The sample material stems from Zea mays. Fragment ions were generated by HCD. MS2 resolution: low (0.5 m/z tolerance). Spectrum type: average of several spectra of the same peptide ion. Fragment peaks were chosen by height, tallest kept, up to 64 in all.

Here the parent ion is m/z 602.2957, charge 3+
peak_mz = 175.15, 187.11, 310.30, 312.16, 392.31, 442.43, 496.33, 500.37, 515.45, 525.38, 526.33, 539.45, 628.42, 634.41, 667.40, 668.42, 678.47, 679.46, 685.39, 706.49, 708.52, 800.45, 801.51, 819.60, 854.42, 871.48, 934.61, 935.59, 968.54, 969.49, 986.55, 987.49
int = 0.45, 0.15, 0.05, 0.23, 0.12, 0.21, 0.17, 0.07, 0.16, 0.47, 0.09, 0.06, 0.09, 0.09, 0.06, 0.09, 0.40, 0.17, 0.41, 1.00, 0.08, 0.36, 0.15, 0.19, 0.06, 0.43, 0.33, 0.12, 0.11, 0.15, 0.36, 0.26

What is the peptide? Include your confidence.
RTALTYIDADGNW[Oxidation]HR
ID confidence: 99%

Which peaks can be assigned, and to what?
175.15: y1
312.16: y2
628.42: y4
685.39: y5
800.45: y6
871.48: y7
986.55: y8
442.43: b4
706.49: b6
819.60: b7
934.61: b8
496.33: y3-H2O
667.40: y5-H2O
668.42: y5-NH3
854.42: y7-NH3
968.54: y8-H2O
969.49: y8-NH3
525.38: b5-H2O
515.45: a5
678.47: a6
526.33: b5-H2O+i
801.51: y6+i
935.59: b8+i
987.49: y8+i

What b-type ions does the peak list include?
b4, b6, b7 and b8.

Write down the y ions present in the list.
y1, y2, y4, y5, y6, y7 and y8.